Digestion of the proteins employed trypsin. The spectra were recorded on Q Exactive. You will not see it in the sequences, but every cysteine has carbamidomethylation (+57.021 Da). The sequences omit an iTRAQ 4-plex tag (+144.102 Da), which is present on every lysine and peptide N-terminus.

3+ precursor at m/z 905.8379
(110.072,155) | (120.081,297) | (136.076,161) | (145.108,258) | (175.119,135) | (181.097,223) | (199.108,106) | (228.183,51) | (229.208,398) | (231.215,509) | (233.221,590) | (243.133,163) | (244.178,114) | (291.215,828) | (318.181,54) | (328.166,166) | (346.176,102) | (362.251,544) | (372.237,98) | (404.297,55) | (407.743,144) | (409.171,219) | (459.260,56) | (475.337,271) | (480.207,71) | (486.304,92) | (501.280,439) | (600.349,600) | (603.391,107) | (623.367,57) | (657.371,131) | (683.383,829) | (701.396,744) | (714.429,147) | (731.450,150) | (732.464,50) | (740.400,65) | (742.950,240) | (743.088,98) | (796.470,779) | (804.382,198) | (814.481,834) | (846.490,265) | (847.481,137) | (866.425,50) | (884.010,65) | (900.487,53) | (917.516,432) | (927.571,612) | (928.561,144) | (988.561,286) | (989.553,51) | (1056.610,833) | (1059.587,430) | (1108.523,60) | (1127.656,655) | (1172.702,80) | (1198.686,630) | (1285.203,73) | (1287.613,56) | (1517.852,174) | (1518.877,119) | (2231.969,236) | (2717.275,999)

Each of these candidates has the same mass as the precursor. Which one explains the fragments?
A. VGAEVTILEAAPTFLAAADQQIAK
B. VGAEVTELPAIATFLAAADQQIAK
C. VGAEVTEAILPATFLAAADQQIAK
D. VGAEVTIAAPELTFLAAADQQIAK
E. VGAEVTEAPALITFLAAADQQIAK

A
b and y ion matches: 21 for A, 15 for B, 16 for C, 16 for D and 15 for E.

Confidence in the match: 90%
Identified fragments: y1 291.215 | y2 362.251 | y3 475.337 | y4 603.391 | y5 731.450 | y6 846.490 | y7 917.516 | y7²⁺ 459.260 | y8 988.561 | y9 1059.587 | y13 1517.852 | b1 244.178 | b3 372.237 | b4 501.280 | b5 600.349 | b6 701.396 | b7 814.481 | b8 927.571 | b9 1056.610 | b10 1127.656 | b11 1198.686 | y5-NH3 714.429 | y7-NH3 900.487 | b6-H2O 683.383 | b7-H2O 796.470 | internal-PT-H2O 181.097 | internal-PT 199.108 | internal-LE 243.133 | internal-PTF-H2O 328.166 | internal-PTF 346.176 | immonium F 120.081 | whole tag 145.108